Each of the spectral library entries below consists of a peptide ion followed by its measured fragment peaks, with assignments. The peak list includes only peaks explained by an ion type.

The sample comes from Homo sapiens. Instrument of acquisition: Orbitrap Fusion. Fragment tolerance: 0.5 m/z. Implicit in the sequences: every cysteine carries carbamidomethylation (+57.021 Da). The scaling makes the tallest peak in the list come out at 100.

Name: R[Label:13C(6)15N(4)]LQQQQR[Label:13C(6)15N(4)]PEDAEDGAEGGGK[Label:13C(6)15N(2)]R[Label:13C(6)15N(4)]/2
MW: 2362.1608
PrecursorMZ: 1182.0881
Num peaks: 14
184.99 4 y1
492.23 6 y5
732.29 3 y8-NH3
749.35 10 y8
750.24 3 y8 iso1
792.31 3 b6
1064.39 4 y11
1099.16 9 y20++
1173.20 100 prec-H2O++
1299.55 4 b10
1300.59 2 b10 iso1
1405.46 3 y14
1614.69 5 b13
1615.67 3 b13 iso1
Confidence in the match: secure

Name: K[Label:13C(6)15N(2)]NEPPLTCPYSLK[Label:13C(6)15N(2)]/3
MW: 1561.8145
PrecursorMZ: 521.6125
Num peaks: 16
136.11 26 imm. Y
137.10 61 y1-H2O
155.10 87 y1
233.17 61 b2-H2O
308.21 25 y5++
355.16 33 y3
380.17 32 b3
459.23 27 b4-H2O
477.25 84 b4
518.28 23 y4
557.31 63 b5-NH3
615.35 100 y5
616.27 33 y5 iso1
687.39 33 b6
775.35 27 y6
876.32 35 y7
Confidence in the match: secure